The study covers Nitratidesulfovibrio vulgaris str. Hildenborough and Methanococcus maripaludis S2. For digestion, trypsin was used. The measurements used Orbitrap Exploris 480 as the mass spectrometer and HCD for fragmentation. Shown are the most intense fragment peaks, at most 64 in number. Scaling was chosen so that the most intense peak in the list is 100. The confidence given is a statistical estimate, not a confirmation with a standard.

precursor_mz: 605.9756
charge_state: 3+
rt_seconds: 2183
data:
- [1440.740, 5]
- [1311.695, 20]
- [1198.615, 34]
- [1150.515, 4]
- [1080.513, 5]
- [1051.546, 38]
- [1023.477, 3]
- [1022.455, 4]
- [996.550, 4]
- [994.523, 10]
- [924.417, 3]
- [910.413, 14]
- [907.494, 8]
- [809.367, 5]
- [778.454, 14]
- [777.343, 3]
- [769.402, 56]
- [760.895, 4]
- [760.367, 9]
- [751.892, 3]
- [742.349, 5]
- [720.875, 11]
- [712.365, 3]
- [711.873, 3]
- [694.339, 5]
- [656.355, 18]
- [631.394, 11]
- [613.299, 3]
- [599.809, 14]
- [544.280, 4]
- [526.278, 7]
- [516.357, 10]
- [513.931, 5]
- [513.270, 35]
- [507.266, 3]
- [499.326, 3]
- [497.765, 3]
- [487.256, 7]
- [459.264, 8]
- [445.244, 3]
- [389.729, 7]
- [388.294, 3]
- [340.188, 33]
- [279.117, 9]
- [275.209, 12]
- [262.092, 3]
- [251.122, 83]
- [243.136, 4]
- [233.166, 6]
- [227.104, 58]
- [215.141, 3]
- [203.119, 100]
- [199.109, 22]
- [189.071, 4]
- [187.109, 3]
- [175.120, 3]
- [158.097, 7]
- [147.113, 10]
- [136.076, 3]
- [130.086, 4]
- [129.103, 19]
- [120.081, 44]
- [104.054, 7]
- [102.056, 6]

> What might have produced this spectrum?
#1 FMPELFGSEFDQIKK, probability 99%

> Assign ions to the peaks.
y1 = 147.113, y2 = 275.209, y3 = 388.294, y4 = 516.357, y6 = 778.454, y6²⁺ = 389.729, y7 = 907.494, y8 = 994.523, y8²⁺ = 497.765, y9 = 1051.546, y9²⁺ = 526.278, y10 = 1198.615, y10²⁺ = 599.809, y11 = 1311.695, y11²⁺ = 656.355, y12 = 1440.740, y12²⁺ = 720.875, y13²⁺ = 769.402, y13³⁺ = 513.270, b2 = 279.117, y1-H2O = 129.103, y1-NH3 = 130.086, y4-NH3 = 499.326, y7-H2O²⁺ = 445.244, y12-H2O²⁺ = 711.873, y12-NH3²⁺ = 712.365, y13-NH3²⁺ = 760.895, a2 = 251.122, int PE-CO = 199.109, int EL-CO = 215.141, int PE = 227.104, int EL = 243.136, int PEL = 340.188, int PELF = 487.256, int PELFG = 544.280, Imm-E = 102.056, Imm-M = 104.054, Imm-F = 120.081